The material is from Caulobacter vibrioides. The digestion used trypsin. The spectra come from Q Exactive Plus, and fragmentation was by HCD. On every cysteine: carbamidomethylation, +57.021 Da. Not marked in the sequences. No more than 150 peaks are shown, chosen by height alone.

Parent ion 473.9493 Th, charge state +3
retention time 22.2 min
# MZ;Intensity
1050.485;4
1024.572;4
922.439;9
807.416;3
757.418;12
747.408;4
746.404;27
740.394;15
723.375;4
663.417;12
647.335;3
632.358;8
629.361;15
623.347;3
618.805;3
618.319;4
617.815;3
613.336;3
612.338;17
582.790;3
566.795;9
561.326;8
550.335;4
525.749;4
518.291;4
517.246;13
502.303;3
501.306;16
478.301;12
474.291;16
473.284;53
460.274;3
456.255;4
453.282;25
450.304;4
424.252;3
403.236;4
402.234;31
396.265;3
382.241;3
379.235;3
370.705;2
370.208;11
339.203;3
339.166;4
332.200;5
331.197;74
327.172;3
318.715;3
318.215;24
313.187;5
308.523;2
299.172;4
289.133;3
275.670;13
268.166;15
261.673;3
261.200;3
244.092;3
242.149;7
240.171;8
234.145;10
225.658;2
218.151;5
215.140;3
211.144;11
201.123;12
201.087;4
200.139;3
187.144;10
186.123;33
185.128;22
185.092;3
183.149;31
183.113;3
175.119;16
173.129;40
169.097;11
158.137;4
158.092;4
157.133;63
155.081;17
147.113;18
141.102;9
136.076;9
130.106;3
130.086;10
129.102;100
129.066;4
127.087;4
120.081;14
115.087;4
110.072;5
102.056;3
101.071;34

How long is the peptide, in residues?
It has 14 residues.

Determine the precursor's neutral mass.
Result 1418.826 Da; calc: (m/z − 1.00728) × 3.

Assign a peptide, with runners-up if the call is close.
GKPLGPIQQVAPSK
Match confidence: 99%

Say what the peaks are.
Imm-Q 101.071 | y1-18 129.102 | y1-17 130.086 | y1-18+i 130.106 | y1 147.113 | b2-17 169.097 | b2 186.123 | y2 234.145 | y5-18(2+) 242.149 | int(PLG) 268.166 | b6(2+) 275.670 | int(QVA) 299.172 | y3-18 313.187 | y3 331.197 | y3+i 332.200 | int(PIQ) 339.203 | y7-18(2+) 370.208 | y7-17(2+) 370.705 | b4-17 379.235 | b4 396.265 | y4 402.234 | y4+i 403.236 | b5 453.282 | b9(2+) 460.274 | int(PLGPI) 478.301 | y5 501.306 | b6 550.335 | y6-17 612.338 | y6-17+i 613.336 | y6 629.361 | b7 663.417 | y7-17 740.394 | y7 757.418 | y10 1024.572

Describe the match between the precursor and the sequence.
Against the calculated m/z of 473.9488, the error is +1.1 ppm.

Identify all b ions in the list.
b2, b4, b5, b6, b7 and b9.

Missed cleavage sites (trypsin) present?
It has none.